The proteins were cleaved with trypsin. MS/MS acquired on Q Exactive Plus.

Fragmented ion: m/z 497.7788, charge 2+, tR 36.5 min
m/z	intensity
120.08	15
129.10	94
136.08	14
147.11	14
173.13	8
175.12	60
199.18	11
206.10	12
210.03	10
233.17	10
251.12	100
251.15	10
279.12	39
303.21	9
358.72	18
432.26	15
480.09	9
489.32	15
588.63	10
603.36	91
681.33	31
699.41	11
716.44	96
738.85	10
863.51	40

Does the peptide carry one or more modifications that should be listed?
Modifications to report: none.

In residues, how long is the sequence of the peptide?
8 residues in total.

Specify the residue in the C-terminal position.
Arginine, R.

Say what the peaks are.
| m/z | ion |
|---|---|
| 175.12 | y1 +R |
| 303.21 | y2 +K |
| 489.32 | y4 +SV |
| 603.36 | y5 +N |
| 716.44 | y6 +I |
| 358.72 | y6 2+ |
| 863.51 | y7 +F |
| 432.26 | y7 2+ |
| 279.12 | b2 +MF |
| 699.41 | y6-NH3 |
| 251.12 | a2 |
| 120.08 | immonium F |

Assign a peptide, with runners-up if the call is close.
1. MFINSVKR, probability 99%

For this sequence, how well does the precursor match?
A theoretical m/z of 497.7788 puts the error at +0.1 ppm.

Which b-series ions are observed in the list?
b2.